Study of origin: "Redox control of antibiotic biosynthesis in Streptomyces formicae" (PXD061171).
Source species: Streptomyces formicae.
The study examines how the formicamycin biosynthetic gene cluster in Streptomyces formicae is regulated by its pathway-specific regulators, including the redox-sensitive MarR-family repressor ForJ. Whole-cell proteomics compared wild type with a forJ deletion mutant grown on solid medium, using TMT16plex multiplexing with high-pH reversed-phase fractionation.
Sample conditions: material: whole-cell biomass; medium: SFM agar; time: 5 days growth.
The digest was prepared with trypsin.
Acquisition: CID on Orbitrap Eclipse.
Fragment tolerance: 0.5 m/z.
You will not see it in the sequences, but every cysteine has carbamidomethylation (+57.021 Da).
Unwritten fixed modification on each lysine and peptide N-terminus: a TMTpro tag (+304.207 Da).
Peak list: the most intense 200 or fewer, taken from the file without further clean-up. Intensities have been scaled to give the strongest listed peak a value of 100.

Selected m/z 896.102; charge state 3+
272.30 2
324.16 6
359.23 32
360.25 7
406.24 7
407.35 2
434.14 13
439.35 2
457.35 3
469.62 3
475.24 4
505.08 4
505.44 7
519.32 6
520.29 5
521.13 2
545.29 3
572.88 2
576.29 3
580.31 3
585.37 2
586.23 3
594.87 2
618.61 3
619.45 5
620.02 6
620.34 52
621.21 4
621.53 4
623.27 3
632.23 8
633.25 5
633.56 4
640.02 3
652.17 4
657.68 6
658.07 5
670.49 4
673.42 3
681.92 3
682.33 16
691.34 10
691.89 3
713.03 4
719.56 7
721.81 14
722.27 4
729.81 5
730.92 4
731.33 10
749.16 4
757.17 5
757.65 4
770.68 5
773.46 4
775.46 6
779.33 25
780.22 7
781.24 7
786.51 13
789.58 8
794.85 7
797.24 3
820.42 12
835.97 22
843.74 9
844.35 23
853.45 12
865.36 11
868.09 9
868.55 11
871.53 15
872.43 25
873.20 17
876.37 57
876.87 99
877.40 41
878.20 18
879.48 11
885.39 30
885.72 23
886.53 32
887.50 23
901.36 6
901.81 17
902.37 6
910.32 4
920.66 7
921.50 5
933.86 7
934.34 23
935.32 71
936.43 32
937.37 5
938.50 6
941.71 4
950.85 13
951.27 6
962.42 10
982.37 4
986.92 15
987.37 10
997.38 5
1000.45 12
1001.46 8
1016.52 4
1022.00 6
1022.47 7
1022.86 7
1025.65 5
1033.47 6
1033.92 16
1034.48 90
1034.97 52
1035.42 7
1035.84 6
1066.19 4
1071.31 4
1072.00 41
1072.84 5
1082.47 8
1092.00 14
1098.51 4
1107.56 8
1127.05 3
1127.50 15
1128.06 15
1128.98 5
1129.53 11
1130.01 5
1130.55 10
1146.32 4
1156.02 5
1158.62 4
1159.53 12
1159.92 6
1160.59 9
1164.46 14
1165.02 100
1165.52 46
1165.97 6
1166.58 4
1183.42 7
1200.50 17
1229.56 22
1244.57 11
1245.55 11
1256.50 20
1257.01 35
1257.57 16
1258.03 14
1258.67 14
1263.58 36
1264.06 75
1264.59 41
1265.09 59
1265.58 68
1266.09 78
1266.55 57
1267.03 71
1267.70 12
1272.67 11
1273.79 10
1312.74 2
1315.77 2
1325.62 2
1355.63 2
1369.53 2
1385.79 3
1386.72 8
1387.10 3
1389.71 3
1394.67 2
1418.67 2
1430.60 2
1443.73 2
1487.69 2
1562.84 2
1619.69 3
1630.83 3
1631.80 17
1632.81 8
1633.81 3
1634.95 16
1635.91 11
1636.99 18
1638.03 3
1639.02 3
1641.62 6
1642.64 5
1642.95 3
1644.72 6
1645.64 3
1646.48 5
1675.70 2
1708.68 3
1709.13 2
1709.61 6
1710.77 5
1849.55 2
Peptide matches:
1) EADAEDFFGRDEDVAAVADALR 0.99
Modifications: only the fixed ones | Molecular formula: C109[13C]7H177N29[15N]2O42 | Intensity explained: 33% | Precursor neutral mass: 2685.284 Da | Order not shown by the fragments: G9-R10, A16-V17, A18-D19
Interpreted peaks:
359.23	y3
545.29	y5
786.51	y8
885.39	y9
1000.45	y10
1129.53	y11
1244.57	y12
876.87	y16²⁺
934.34	y17²⁺
1034.48	y19²⁺
1092.00	y20²⁺
1127.50	y21²⁺
434.14	b1
620.34	b3
691.34	b4
820.42	b5
935.32	b6
1082.47	b7
1229.56	b8
721.81	b10²⁺
779.33	b11²⁺
844.35	b12²⁺
901.81	b13²⁺
950.85	b14²⁺
986.92	b15²⁺
1165.02	b19²⁺
1200.50	b20²⁺
1257.01	b21²⁺
406.24	a1
360.25	y3 iso1
621.21	b3 iso1
936.43	b6 iso1
1001.46	y10 iso1
1245.55	y12 iso1